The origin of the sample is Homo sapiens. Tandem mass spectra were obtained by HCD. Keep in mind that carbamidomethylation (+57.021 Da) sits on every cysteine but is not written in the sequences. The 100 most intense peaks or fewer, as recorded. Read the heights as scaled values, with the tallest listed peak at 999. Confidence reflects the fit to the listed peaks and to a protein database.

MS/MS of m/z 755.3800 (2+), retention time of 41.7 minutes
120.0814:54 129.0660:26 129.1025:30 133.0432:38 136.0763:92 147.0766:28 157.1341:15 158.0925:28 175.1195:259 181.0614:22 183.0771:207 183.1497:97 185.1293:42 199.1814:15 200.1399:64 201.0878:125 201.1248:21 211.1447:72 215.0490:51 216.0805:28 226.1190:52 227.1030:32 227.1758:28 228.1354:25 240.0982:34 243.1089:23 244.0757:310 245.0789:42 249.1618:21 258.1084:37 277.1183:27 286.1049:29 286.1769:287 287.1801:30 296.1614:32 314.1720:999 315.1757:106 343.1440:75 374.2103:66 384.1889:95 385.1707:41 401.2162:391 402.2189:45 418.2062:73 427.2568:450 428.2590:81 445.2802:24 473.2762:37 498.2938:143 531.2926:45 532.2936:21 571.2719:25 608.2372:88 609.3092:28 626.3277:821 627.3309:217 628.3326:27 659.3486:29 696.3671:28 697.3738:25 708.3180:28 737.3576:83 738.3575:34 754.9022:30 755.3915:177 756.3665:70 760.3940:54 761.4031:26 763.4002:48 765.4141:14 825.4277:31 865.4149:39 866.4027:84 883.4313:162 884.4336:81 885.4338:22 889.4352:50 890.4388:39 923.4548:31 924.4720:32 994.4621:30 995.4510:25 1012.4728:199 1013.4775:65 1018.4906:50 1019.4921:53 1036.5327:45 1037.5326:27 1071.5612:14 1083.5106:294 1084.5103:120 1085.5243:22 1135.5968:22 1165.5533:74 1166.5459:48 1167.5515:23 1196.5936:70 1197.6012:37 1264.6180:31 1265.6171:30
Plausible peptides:
- [+42.0106]-SALLAEQEPQPER (prob. 99%)
Mods: acetylation on the N-terminus | Molecular formula: C64H104N18O24 | Theoretical neutral mass: 1508.7471 Da | Mass error: -1.1 ppm | Bonds covered: 8 of 12 | Protein: Adenylyltransferase and sulfurtransferase MOCS3 (MOCS3, O95396)
Fragment annotation:
157.1341: int(AL-CO)
158.0925: y1-NH3
175.1195: y1
183.0771: b2-H2O
185.1293: int(AL)
199.1814: int(LL-CO)
201.0878: b2
226.1190: int(PQ)
227.1030: int(EP)
227.1758: int(LL)
240.0982: int(EQ-H2O)
258.1084: int(EQ)
286.1769: a3
287.1801: a3 iso1
296.1614: b3-H2O
314.1720: b3
315.1757: b3 iso1
384.1889: y3-NH3
401.2162: y3
402.2189: y3 iso1
427.2568: b4
428.2590: b4 iso1
498.2938: b5
626.3277: y5
627.3309: y5 iso1
628.3326: y5 iso2
737.3576: y6-H2O
738.3575: y6-H2O iso1
865.4149: y7-H2O
866.4027: y7-NH3
883.4313: y7
884.4336: y7 iso1
885.4338: y7 iso2
994.4621: y8-H2O
995.4510: y8-NH3
1012.4728: y8
1013.4775: y8 iso1
1083.5106: y9
1084.5103: y9 iso1
1196.5936: y10
1197.6012: y10 iso1